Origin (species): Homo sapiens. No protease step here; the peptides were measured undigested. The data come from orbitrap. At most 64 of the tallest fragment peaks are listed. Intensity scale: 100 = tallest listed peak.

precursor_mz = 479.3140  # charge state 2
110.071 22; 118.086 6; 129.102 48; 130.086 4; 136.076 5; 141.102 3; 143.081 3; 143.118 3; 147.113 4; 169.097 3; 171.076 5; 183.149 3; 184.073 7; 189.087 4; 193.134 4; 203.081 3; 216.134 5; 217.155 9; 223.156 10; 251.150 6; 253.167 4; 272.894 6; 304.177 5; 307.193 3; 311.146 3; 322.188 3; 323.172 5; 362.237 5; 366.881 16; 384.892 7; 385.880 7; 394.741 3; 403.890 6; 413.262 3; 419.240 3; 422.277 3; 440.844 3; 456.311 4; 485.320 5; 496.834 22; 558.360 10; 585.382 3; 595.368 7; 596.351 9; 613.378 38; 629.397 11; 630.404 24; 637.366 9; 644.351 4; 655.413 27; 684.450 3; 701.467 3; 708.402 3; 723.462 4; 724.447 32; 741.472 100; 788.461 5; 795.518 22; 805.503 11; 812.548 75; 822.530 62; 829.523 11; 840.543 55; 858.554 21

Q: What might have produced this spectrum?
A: KQRLSKVV
Reliability: 99%

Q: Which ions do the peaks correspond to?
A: y1 118.086, int SK 216.134, y2 217.155, b5^2 307.193, b6-18^2 362.237, b3 413.262, int RLSK 485.320, a5 585.382, b5-18 595.368, b5-17 596.351, b5 613.378, y6 701.467, b6-18 723.462, b6-17 724.447, b6 741.472, a7 812.548, b7-18 822.530, y7 829.523, b7 840.543
Probably mixed in: HLAPPQPAK, charge 2, m/z 479.78; its peaks: y1 147.113, b2 251.150, b3 322.188, b4 419.240, y6 637.366, b6 644.351, y7 708.402